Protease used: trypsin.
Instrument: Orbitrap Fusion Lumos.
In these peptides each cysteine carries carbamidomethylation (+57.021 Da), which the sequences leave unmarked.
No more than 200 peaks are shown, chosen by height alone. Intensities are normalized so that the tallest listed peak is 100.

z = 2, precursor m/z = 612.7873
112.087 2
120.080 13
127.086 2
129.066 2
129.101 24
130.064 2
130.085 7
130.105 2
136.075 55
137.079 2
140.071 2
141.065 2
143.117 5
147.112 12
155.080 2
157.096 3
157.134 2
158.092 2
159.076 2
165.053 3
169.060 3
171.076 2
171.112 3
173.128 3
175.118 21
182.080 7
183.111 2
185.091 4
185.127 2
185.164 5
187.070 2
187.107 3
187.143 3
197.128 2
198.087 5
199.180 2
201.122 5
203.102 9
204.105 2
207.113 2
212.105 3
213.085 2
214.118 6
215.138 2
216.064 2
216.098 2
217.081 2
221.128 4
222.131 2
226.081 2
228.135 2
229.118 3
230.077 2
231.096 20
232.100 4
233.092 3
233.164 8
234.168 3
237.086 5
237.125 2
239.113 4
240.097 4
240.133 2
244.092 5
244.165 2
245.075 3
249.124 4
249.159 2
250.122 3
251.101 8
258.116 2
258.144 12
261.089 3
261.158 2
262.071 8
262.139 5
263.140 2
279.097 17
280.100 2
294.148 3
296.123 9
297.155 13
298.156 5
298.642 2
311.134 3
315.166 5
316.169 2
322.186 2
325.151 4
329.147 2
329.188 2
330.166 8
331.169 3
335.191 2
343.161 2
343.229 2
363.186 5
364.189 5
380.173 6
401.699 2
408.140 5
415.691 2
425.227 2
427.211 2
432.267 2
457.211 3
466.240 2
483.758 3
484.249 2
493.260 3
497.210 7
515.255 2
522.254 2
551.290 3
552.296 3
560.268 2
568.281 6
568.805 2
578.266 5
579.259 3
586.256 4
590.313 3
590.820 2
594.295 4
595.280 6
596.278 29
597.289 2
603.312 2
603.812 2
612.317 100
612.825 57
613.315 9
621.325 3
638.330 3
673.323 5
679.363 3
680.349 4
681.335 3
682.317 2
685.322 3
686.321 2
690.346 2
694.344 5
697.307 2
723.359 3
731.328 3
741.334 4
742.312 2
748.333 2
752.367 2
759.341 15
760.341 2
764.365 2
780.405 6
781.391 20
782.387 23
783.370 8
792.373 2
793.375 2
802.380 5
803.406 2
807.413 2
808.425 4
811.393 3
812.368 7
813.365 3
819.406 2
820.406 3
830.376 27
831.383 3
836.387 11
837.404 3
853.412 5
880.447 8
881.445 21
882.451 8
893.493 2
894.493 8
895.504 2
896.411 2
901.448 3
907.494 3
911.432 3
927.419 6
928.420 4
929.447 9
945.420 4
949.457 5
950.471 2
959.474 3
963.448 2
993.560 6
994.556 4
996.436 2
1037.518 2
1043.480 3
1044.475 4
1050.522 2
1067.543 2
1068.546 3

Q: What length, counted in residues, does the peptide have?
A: 11 amino acid residues.

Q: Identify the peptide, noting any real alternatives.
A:
1. HTGSNVYAVNY - strong
2. HTSGNVYAVNY - very weak

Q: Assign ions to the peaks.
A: 136.075 immonium Y, 137.079 immonium Y iso1, 182.080 y1, 239.113 b2, 279.097 y2-NH3, 280.100 y2-NH3 iso1, 296.123 y2, 298.642 b6^2+, 380.173 b7^2+, 415.691 b8^2+, 497.210 b5, 568.281 a6, 578.266 b6-H2O, 596.278 b6, 741.334 b7-H2O, 742.312 b7-NH3, 759.341 b7, 760.341 b7 iso1, 802.380 a8, 812.368 b8-H2O, 813.365 b8-H2O iso1, 830.376 b8, 831.383 b8 iso1, 901.448 a9, 911.432 b9-H2O, 929.447 b9, 1043.480 b10, 1044.475 b10 iso1

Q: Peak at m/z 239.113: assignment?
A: Peak at m/z 239.113, assigned b2: the first 2 residues (HT), charge 1+.

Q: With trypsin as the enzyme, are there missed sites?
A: The peptide contains none.

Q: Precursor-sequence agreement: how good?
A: Compared with the calculated m/z (612.7858), the error amounts to +2.4 ppm.